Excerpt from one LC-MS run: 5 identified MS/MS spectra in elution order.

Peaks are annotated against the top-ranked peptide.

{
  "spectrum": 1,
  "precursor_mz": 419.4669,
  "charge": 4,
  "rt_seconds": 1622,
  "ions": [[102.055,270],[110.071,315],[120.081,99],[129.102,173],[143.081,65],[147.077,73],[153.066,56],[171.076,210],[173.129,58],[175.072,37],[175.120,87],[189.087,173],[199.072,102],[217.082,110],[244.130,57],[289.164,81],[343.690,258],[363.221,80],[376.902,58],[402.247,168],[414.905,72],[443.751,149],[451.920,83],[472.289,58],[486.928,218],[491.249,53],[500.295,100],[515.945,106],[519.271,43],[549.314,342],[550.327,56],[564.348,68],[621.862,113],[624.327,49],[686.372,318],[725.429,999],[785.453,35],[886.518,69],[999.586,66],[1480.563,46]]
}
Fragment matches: 175.12 y1 +R, 289.16 y2 +N, 402.25 y3 +I, 549.31 y4 +F, 686.37 y5 +H, 343.69 y5 2+, 785.45 y6 +V, 443.75 y7 2+ +T, 999.59 y8 +I, 500.30 y8 2+, 564.35 y9 2+ +K, 621.86 y10 2+ +D, 414.91 y10 3+, 486.93 y12 3+ +SE, 515.95 y13 3+ +S, 217.08 b2 +(+42.01)-SS, 199.07 b2-H2O, 102.06 a1, 189.09 a2, 147.08 internal-SS-CO, 175.07 internal-SS, 244.13 internal-DK, 110.07 imm(H), 120.08 imm(F)
Rank 1: (+42.01)-SSSEDKITVHFINR [almost certain]
Elemental formula: C72H115N21O25
Precursor mass error: +0.7 ppm
Backbone bonds with an ion: 12 of 13
Neutral mass: 1673.838 Da

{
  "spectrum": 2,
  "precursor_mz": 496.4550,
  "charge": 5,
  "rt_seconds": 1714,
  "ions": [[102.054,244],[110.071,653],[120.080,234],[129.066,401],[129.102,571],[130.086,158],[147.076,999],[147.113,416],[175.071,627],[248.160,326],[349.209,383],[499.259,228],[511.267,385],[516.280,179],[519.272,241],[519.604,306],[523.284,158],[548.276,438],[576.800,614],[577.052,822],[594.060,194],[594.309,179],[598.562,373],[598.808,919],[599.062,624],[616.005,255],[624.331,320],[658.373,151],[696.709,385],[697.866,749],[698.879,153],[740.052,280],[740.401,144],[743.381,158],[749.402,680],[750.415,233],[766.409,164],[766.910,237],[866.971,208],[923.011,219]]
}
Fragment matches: 147.11 y1 +K, 248.16 y2 +T, 349.21 y3 +T, 749.40 y7, 624.33 y11 2+, 697.87 y12 2+ +F, 511.27 y13 3+ +H, 658.37 y17 3+, 696.71 y18 3+ +D, 175.07 b2 +SS, 129.10 y1-H2O, 130.09 y1-NH3, 147.08 a2, 499.26 internal-INRD, 102.05 imm(E), 110.07 imm(H), 120.08 imm(F)
Rank 1: SSSEDKITVHFINRDGETLTTK [almost certain]
Elemental formula: C105H172N30O39
Precursor mass error: -0.5 ppm
Backbone bonds with an ion: 10 of 21
Neutral mass: 2477.239 Da

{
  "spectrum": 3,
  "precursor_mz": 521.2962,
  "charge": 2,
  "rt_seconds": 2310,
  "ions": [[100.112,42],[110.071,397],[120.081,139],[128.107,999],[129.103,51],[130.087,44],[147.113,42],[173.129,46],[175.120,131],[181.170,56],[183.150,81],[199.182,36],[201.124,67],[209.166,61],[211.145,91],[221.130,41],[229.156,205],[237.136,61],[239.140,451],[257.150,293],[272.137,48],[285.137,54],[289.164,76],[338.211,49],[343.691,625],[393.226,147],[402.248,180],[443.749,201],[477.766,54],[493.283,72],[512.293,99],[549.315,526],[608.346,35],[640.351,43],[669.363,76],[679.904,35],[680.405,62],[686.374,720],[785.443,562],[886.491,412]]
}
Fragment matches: 175.12 y1 +R, 289.16 y2 +N, 402.25 y3 +I, 549.32 y4 +F, 686.37 y5 +H, 343.69 y5 2+, 785.44 y6 +V, 393.23 y6 2+, 886.49 y7 +T, 443.75 y7 2+, 257.15 b2 +(+42.01)-IT, 493.28 b4 +VH, 640.35 b5 +F, 272.14 y2-NH3, 239.14 b2-H2O, 338.21 b3-H2O, 128.11 a1, 229.16 a2, 512.29 precursor-H2O 2+, 173.13 internal-TV-CO, 201.12 internal-TV, 237.14 internal-VH, 285.14 internal-HF, 110.07 imm(H), 120.08 imm(F)
Rank 1: (+42.01)-ITVHFINR [almost certain]
Elemental formula: C48H76N14O12
Precursor mass error: +1.1 ppm
Backbone bonds with an ion: 7 of 7
Neutral mass: 1040.578 Da

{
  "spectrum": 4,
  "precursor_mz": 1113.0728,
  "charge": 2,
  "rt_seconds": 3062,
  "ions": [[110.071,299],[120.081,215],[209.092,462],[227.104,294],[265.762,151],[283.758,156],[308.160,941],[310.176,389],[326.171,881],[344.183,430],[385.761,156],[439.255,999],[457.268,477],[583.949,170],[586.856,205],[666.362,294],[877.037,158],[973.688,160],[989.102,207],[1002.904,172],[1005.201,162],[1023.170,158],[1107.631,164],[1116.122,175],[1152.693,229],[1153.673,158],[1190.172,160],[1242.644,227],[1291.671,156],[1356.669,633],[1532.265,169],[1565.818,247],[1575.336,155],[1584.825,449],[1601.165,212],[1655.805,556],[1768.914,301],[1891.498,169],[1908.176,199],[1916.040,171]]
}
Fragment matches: 310.18 y2 +YK, 666.36 y5 +NEI, 1356.67 y11, 1655.81 y14 +ADI, 1768.91 y15 +L, 344.18 b3 +(+42.01)-TTV, 457.27 b4 +L, 227.10 b2-H2O, 326.17 b3-H2O, 439.26 b4-H2O, 120.08 imm(F)
Rank 1: (+42.01)-TTVLLADINDFNTVNEIYK [highly likely]
Elemental formula: C100H157N23O34
Precursor mass error: +2.1 ppm
Backbone bonds with an ion: 6 of 18
Neutral mass: 2224.131 Da

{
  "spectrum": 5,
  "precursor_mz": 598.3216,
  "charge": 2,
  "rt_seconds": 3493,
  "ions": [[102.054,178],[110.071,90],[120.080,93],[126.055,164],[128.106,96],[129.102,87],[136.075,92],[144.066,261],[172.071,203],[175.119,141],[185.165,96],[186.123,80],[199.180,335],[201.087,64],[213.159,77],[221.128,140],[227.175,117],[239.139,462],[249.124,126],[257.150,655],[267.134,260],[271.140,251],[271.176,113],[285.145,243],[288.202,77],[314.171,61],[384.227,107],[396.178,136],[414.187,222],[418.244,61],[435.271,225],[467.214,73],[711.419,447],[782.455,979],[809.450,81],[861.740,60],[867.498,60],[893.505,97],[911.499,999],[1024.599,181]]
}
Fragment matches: 175.12 y1 +R, 288.20 y2 +L, 435.27 y3 +F, 711.42 y5 +LY, 782.46 y6 +A, 911.50 y7 +E, 285.15 b2 +(+42.01)-EL, 414.19 b3 +E, 271.18 y2-NH3, 418.24 y3-NH3, 267.13 b2-H2O, 396.18 b3-H2O, 467.21 b4-H2O, 144.07 a1, 257.15 a2, 201.09 internal-EA, 314.17 internal-LEA, 102.05 imm(E), 120.08 imm(F), 136.08 imm(Y)
Rank 1: (+42.01)-ELEALYFLR [almost certain]
Elemental formula: C57H86N12O16
Precursor mass error: +0.1 ppm
Backbone bonds with an ion: 6 of 8
Neutral mass: 1194.629 Da

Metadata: Sample origin: Homo sapiens. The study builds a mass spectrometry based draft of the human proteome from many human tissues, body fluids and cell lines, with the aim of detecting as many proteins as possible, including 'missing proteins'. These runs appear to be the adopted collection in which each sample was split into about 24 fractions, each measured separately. Protease: trypsin. Fragmentation = HCD.